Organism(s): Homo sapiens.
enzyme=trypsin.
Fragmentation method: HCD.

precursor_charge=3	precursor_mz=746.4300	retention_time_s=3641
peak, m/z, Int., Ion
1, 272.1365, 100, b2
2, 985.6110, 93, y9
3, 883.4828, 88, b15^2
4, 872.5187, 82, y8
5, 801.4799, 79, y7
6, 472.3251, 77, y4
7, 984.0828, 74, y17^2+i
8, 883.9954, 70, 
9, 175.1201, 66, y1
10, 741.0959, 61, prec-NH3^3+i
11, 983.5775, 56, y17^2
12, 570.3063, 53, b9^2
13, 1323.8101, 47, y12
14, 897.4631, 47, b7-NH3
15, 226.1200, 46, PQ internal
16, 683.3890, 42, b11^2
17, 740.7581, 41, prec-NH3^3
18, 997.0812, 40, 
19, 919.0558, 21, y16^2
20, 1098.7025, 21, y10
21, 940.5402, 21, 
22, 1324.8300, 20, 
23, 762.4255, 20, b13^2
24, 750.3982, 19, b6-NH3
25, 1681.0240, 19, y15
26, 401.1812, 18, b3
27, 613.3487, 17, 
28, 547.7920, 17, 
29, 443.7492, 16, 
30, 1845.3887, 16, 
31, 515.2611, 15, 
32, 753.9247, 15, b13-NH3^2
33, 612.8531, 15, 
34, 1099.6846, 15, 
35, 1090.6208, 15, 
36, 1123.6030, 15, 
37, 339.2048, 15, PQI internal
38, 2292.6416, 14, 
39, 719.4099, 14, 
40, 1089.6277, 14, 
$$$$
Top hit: RDERPLFPQILASIELLAR (confidence 90%)
Mods: none; Formula: C101H169N29O28; Calculated mass: 2236.2692 Da; Species: Homo sapiens; Measured neutral mass: 2236.268 Da; Order not fixed by the main ion series: R1-D2, P5-F7, P8-Q9, I14-E15, L16-A18